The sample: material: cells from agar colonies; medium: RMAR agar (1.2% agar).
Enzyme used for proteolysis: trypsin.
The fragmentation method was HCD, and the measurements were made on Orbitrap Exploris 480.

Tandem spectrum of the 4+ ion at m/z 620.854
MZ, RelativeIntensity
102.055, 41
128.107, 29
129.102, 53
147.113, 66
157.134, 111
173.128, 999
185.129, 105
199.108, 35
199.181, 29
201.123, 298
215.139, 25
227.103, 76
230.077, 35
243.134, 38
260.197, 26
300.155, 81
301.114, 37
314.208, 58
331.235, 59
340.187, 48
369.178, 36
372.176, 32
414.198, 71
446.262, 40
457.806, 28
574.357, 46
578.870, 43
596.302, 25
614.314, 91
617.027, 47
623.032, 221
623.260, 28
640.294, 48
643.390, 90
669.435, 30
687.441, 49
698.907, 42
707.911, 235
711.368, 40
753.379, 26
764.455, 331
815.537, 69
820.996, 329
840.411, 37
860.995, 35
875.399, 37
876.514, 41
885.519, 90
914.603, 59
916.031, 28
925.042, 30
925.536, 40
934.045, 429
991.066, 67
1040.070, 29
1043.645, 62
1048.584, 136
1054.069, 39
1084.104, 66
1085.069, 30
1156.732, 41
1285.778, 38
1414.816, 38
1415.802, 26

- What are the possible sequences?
  SILADNPELLEELEVKIKDAIK (very strong, 99%)

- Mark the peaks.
  147.113 y1, 260.197 y2, 331.235 y3, 446.262 y4, 574.357 y5, 687.441 y6, 815.537 y7, 914.603 y8, 457.806 y8^2, 1043.645 y9, 1156.732 y10, 578.870 y10^2, 1285.778 y11, 643.390 y11^2, 1414.816 y12, 707.911 y12^2, 764.455 y13^2, 820.996 y14^2, 885.519 y15^2, 934.045 y16^2, 623.032 y16^3, 991.066 y17^2, 1048.584 y18^2, 1084.104 y19^2, 201.123 b2, 314.208 b3, 614.314 b6, 711.368 b7, 840.411 b8, 129.102 y1-H2O, 669.435 y6-H2O, 698.907 y12-H2O^2, 876.514 y15-H2O^2, 925.042 y16-H2O^2, 925.536 y16-NH3^2, 1040.070 y18-NH3^2, 596.302 b6-H2O, 173.128 a2, 157.134 int LA-CO, 185.129 int LA, 199.108 int PE-CO, 215.139 int EL-CO, 227.103 int PE, 230.077 int DN, 243.134 int EL, 300.155 int LAD, 301.114 int ADN, 340.187 int PEL, 372.176 int LEE, 414.198 int LADN, 102.055 immonium E

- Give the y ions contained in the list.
  y1, y2, y3, y4, y5, y6, y7, y8, y9, y10, y11, y12, y13, y14, y15, y16, y17, y18 and y19.

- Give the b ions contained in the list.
  b2, b3, b6, b7 and b8.

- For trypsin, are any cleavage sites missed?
  2, after K16 and K18.